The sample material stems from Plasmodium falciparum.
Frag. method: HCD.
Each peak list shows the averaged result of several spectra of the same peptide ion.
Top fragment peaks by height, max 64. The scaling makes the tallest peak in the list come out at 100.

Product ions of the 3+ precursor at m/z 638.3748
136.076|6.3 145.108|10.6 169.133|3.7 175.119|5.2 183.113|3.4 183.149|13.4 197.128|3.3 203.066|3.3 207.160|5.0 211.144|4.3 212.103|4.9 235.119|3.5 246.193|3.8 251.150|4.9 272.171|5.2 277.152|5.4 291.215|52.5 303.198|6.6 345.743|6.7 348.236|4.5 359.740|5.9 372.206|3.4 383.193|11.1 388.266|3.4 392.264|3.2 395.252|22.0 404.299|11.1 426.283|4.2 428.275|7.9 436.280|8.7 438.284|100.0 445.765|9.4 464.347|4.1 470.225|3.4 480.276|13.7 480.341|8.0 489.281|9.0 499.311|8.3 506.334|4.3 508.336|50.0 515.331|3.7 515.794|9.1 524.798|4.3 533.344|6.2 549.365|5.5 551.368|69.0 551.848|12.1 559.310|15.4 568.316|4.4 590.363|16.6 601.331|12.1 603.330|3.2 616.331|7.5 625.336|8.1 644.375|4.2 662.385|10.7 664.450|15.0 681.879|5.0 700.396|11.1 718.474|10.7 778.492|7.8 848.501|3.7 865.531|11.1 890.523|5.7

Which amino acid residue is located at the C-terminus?
Lysine (K).

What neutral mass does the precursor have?
With 1.00728 as the proton mass, (m/z − 1.00728) × 3 = 1912.103 Da.

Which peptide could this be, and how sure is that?
[+144.1021]-LHLPIGDSASNLLFK[+144.1021]
Est. probability: 99%

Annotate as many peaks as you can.
y2 438.28, y3 551.37, y1 291.22, b3 508.34, b2 395.25, b10-H2O++ 559.31, y4 664.45, b8-H2O++ 480.28, int. LP-CO 183.15, y6 865.53, int. PIGD 383.19, b5 718.47, tag ion 145.11, b7++ 445.77, b9-H2O++ 515.79, b8++ 489.28, b11++ 625.34, a3 480.34, y5 778.49, b11-H2O++ 616.33, b4++ 303.20, b5++ 359.74, b7 890.52, b12++ 681.88, int. HL 251.15, b10++ 568.32, int. LP 211.14, b9++ 524.80, y6-NH3 848.50, int. PIGDS 470.23, int. DS 203.07

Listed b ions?
b2, b3, b4, b5, b7, b8, b9, b10, b11 and b12.

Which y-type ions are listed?
y1, y2, y3, y4, y5 and y6.